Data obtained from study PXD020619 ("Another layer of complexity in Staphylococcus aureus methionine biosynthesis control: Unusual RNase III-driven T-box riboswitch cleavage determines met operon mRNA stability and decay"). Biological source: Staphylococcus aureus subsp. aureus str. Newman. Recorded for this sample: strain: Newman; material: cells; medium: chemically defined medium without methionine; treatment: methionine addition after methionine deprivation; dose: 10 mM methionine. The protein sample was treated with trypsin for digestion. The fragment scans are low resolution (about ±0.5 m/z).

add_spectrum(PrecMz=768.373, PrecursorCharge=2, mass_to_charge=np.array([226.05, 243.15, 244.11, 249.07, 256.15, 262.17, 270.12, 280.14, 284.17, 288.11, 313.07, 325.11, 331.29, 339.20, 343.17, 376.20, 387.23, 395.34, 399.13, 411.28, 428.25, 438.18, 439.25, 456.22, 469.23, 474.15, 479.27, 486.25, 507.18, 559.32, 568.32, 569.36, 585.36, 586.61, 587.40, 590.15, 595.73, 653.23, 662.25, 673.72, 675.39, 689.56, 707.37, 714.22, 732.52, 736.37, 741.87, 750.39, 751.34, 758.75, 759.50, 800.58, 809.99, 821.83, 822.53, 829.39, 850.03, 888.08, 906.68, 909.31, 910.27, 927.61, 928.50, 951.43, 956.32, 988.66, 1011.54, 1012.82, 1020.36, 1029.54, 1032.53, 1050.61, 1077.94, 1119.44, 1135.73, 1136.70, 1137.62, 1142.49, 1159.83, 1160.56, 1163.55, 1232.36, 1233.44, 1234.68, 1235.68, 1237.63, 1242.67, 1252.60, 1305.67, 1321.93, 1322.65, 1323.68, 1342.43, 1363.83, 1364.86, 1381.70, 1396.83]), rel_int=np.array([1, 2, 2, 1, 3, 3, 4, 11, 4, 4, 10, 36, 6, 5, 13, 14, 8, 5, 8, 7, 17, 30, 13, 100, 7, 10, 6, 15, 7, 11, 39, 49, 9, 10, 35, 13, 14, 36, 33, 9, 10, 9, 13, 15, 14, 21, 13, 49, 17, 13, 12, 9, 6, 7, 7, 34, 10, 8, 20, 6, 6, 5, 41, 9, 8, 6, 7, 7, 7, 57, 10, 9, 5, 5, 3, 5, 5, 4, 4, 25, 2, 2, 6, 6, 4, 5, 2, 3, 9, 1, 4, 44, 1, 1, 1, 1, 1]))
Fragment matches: {"y2+": 284.17, "b3+": 376.20, "y3+": 399.13, "y4-NH3+": 469.23, "a4+": 479.27, "y4+": 486.25, "b4+": 507.18, "y5-NH3+": 568.32, "y5+": 585.36, "y11++": 662.25, "b6+": 707.37, "y6+": 714.22, "parent-H2O++": 759.50, "b7+": 822.53, "y7+": 829.39, "y8+": 928.50, "b8+": 951.43, "y9-H2O+": 1011.54, "y9+": 1029.54, "b9-H2O+": 1032.53, "b9+": 1050.61, "b10+": 1137.62, "y10-H2O+": 1142.49, "y10+": 1160.56, "b11+": 1252.60, "y11-H2O+": 1305.67, "y11+": 1323.68, "b12+": 1381.70}
Proposed peptide: VLYMTVDEVSDEK[Label:13C(6)15N(2)]
Confidence: 0.99
Close rivals: nothing close
Formula: C60[13C]6H106N12[15N]2O25S
Theoretical neutral mass: 1534.7316 Da
Share of listed intensity explained: 36%